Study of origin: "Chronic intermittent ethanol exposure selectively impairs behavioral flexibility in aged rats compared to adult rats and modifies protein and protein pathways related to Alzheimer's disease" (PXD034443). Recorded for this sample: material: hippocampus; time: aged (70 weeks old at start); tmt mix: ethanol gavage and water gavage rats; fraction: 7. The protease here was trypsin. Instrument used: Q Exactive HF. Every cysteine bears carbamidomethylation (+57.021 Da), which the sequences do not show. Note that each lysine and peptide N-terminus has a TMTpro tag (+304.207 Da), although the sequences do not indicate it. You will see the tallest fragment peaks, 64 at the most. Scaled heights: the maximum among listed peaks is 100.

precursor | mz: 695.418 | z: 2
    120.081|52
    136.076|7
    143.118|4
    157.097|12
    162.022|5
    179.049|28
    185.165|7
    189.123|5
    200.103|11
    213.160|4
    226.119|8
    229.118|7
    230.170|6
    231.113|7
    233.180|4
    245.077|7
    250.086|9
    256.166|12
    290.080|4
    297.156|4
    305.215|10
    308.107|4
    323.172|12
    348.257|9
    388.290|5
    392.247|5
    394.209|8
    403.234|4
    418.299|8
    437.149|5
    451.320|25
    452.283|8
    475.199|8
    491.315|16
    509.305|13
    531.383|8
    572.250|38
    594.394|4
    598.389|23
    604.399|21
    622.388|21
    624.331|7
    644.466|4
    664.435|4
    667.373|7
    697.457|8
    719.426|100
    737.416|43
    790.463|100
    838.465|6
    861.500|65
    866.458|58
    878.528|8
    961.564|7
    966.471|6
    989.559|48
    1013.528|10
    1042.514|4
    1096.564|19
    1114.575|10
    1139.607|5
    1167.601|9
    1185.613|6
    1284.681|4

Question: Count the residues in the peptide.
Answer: Number of residues: 11.

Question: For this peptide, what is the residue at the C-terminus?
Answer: It is leucine or isoleucine (L/I).

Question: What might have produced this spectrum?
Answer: SVLDAAQIVGL
Estimated probability: 0.99

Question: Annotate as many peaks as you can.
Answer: 189.123: y2 | 305.215: whole tag | 392.247: b1 | 491.315: b2 | 604.399: b3 | 719.426: b4 | 790.463: b5 | 861.500: b6 | 961.564: a7 | 989.559: b7

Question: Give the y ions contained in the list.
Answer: y2.

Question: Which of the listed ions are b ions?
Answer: b1, b2, b3, b4, b5, b6 and b7.

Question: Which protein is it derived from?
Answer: Heat shock protein 105 kDa (Hsph1, Q66HA8), residues 155 to 165.

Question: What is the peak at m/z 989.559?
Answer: The peak at m/z 989.559 is b7: the first 7 residues (SVLDAAQ), charge 1+.